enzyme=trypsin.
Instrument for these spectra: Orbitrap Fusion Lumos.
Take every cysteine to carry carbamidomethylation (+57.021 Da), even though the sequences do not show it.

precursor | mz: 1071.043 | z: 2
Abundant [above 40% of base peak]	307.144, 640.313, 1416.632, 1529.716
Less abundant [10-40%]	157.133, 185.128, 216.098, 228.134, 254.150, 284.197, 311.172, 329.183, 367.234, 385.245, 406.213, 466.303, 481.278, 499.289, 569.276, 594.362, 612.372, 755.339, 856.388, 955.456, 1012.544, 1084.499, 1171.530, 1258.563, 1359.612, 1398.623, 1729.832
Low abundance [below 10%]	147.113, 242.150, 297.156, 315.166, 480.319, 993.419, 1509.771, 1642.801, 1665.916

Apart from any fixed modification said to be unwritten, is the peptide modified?
Nope.

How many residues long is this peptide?
It contains 20 residues.

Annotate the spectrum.
147.113 y1
157.133 a2
185.128 b2
216.098 internal-QS
228.134 internal-VQ
284.197 b3
297.156 internal-VQS-H2O
307.144 y2
311.172 internal-QSL-H2O
315.166 internal-VQS
329.183 internal-QSL
385.245 internal-LIGT
406.213 y3
481.278 b5-H2O
499.289 b5
569.276 y4
594.362 b6-H2O
612.372 b6
640.313 y5
755.339 y6
856.388 y7
955.456 y8
1084.499 y9
1171.530 y10
1258.563 y11
1359.612 y12
1398.623 y13-H2O
1416.632 y13
1529.716 y14
1642.801 y15
1729.832 y16

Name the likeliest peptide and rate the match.
ALVQSLIGTSSEVTDAYVCK
Match confidence: 0.99
Also possible: none found

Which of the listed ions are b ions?
b2, b3, b5 and b6.

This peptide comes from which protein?
Protoporphyrin IX magnesium chelatase (CUB97_11750, A0A2M8M480), residues 742 to 761 (other genes whose proteins hold it: 8).

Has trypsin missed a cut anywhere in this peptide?
None.